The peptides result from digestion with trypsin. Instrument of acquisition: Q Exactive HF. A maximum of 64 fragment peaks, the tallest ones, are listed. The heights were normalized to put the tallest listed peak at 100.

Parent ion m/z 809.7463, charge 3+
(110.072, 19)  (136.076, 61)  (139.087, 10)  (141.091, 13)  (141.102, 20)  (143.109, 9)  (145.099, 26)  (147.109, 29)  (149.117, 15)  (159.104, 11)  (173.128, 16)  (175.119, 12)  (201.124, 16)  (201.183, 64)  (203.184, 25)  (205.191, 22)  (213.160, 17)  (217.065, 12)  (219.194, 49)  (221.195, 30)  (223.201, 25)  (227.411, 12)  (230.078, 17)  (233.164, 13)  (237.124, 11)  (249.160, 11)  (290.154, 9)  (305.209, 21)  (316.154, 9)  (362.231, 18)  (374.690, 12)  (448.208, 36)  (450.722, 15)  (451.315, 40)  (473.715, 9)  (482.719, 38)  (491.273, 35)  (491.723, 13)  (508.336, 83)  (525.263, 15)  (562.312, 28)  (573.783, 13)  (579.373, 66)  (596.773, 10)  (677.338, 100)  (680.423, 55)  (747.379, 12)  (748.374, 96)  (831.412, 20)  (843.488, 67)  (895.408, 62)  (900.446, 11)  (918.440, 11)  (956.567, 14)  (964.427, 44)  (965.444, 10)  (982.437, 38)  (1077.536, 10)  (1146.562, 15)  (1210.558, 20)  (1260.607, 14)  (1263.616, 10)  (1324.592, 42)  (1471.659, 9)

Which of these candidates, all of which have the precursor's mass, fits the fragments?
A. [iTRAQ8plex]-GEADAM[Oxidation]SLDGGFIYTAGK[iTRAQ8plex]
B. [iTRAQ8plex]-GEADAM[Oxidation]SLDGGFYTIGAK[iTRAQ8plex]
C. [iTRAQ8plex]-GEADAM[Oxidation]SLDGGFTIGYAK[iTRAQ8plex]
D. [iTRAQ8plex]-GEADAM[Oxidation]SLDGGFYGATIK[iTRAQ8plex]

A

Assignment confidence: high, 99%
Peaks accounted for: 136.08 [imm(Y)], 173.13 [internal SL-CO], 201.12 [internal SL], 230.08 [internal DGG], 305.21 [cleaved tag], 362.23 [b1], 451.32 [y1], 491.27 [b2], 508.34 [y2], 562.31 [b3], 579.37 [y3], 677.34 [b4], 680.42 [y4], 748.37 [b5], 831.41 [b6-CH4SO], 843.49 [y5], 895.41 [b6], 918.44 [b7-CH4SO], 956.57 [y6], 964.43 [b7-H2O], 982.44 [b7], 1210.56 [b9], 1324.59 [b11], 1471.66 [b12]